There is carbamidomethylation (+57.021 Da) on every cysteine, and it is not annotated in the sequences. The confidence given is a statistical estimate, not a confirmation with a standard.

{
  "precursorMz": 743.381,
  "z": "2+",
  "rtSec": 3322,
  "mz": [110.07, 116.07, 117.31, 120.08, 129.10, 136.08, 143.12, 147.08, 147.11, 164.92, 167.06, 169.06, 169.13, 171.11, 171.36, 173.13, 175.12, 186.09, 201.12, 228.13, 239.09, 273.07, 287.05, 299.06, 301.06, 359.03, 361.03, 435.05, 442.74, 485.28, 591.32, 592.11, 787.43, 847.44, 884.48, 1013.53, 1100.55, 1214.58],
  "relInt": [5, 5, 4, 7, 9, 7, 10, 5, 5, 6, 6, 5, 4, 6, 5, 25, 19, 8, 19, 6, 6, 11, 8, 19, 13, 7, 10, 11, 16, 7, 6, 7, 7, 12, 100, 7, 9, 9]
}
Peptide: SIANSEPPVSLSER (confidence 0.99)
Modifications: none | Bonds covered: 8 of 13 | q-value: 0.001 | Observed mass: 1484.747 Da | Stretches of unproven order: S1-I2, P8-V9, S10-E13
Explained peaks: 884.48 [y8]; 173.13 [a2]; 201.12 [b2]; 175.12 [y1]; 442.74 [y8^2+]; 1214.58 [y11]; 1100.55 [y10]; 186.09 [internal AN]; 787.43 [y7]; 1013.53 [y9]; 591.32 [y5]

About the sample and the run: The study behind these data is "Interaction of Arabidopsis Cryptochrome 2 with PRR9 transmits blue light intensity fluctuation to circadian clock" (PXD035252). organism=Arabidopsis thaliana. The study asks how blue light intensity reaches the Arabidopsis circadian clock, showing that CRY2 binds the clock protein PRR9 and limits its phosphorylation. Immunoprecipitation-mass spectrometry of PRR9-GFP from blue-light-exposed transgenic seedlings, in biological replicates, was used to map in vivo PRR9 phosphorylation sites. Sample conditions: genotype: PRR9:PRR9-GFP transgenic; material: seedlings; treatment: blue light 40 µmol m-2 s-1; time: 5 h blue light from ZT0 (ZT5); medium: MS medium with 3% sucrose; extract: GFP-Trap immunoprecipitation of PRR9-GFP, on-bead trypsin digest. The digest was prepared with trypsin. Setup: Orbitrap Fusion Lumos, HCD.